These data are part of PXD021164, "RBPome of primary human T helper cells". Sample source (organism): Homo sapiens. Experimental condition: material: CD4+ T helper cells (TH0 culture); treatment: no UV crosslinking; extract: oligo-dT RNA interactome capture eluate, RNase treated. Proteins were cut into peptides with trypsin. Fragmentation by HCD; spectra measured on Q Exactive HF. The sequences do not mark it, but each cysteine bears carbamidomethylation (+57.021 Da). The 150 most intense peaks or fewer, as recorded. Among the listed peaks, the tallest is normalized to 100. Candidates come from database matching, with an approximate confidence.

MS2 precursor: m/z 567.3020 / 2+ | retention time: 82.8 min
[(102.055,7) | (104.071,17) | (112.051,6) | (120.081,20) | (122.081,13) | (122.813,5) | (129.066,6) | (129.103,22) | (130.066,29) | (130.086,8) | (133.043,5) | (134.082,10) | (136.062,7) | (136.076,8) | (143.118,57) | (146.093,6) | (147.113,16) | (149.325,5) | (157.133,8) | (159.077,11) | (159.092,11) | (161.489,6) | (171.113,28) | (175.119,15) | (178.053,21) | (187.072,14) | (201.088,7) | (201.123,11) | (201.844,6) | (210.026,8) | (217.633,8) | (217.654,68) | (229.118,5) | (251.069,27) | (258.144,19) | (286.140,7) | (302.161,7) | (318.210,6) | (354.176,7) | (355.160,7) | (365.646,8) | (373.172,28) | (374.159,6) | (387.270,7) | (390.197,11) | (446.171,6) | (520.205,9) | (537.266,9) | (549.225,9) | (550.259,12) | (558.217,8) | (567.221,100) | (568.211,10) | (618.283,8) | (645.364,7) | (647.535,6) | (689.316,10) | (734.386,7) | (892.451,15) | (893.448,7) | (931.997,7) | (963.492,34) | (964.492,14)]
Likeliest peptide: AVAGW[+3.9949]EEVLR 85%
Modifications: oxidation to kynurenine on W5; Chemical formula: C50H80N14O16; Calculated monoisotopic mass: 1132.5877 Da; Intensity explained: 24%; Bonds covered: 6 of 9; Protein: ATP-dependent RNA helicase DHX30 (DHX30, Q7L2E3); Position in protein: 942-951; Protein's organism: Homo sapiens; Neutral mass: 1132.589 Da
Labelled peaks: 175.12 = y1 +R | 387.27 = y3 +VL | 645.36 = y5 +EE | 892.45 = y7 +GW[+3.9949] | 963.49 = y8 +A | 171.11 = b2 +AV | 618.28 = b6 | 143.12 = a2 | 102.06 = E immonium | 159.09 = W immonium | 893.45 = y7 13C | 964.49 = y8 13C